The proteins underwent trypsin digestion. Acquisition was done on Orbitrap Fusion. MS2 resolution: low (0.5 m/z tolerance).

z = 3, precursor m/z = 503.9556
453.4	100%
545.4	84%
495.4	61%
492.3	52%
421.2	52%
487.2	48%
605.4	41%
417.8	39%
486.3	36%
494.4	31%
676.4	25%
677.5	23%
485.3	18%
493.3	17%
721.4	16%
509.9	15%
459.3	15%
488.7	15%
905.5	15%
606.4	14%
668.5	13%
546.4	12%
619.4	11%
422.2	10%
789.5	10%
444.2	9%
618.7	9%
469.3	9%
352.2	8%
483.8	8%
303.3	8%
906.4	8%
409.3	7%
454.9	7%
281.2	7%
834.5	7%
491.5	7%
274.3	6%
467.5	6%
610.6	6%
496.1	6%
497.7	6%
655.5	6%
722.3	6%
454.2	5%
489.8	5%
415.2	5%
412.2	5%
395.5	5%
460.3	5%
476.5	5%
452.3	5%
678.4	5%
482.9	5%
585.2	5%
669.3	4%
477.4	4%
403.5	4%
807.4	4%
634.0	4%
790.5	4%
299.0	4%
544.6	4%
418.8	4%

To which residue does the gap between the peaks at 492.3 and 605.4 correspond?
A gap of 113.1 fits leucine or isoleucine (L/I), residue mass 113.1.

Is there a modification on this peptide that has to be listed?
No, none.

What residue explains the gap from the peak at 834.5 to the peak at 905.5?
Difference 71.0, in line with alanine (A) (residue mass 71.0).

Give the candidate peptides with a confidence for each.
#1 HGLTPSQLALAFVR (almost certain)

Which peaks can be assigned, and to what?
{"b9++": 453.4, "b11++": 545.4, "y4+": 492.3, "y3+": 421.2, "y5+": 605.4, "b8++": 417.8, "y6+": 676.4, "y4+ iso1": 493.3, "b7+": 721.4, "b10++": 509.9, "y8++": 459.3, "b9+": 905.5, "y5+ iso1": 606.4, "b13++": 668.5, "y3+ iso1": 422.2, "y7+": 789.5, "b12++": 618.7, "b7-H2O++": 352.2, "b9+ iso1": 906.4, "b4+": 409.3, "b8+": 834.5, "y2+": 274.3, "b7+ iso1": 722.3, "y7+ iso1": 790.5}